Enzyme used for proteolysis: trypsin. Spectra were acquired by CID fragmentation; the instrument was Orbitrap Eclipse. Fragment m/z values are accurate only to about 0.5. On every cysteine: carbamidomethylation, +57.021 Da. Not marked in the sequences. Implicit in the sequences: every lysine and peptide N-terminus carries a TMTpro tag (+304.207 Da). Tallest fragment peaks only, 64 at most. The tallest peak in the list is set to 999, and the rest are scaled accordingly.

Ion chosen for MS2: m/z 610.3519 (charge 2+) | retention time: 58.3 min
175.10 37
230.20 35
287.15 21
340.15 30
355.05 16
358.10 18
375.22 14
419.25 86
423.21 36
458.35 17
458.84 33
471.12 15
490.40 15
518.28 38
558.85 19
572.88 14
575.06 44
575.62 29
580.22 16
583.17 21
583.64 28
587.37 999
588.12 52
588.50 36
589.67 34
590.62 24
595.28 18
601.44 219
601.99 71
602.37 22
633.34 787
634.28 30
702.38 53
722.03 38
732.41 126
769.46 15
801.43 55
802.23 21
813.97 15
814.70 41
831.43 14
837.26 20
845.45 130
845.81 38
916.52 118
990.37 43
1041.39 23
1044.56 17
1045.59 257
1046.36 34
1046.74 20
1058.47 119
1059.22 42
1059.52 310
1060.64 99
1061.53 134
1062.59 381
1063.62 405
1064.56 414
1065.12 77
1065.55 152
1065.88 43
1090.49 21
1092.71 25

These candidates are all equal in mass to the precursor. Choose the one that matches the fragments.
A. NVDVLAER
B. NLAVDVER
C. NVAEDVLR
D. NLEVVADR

The answer is NVDVLAER, option A. Tally of matched b and y ions: 12 for A, 7 for B, 7 for C and 6 for D.

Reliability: 99%
Fragment matches:
587.37,y5
633.34,b3
1045.59,b7
601.44,precursor-H2O^2+
845.45,b5
732.41,b4
916.52,b6
419.25,b1
801.43,y7
702.38,y6
518.28,b2
175.10,y1
634.28,b3 isotope
287.15,y2-NH3
802.23,y7 isotope
375.22,y3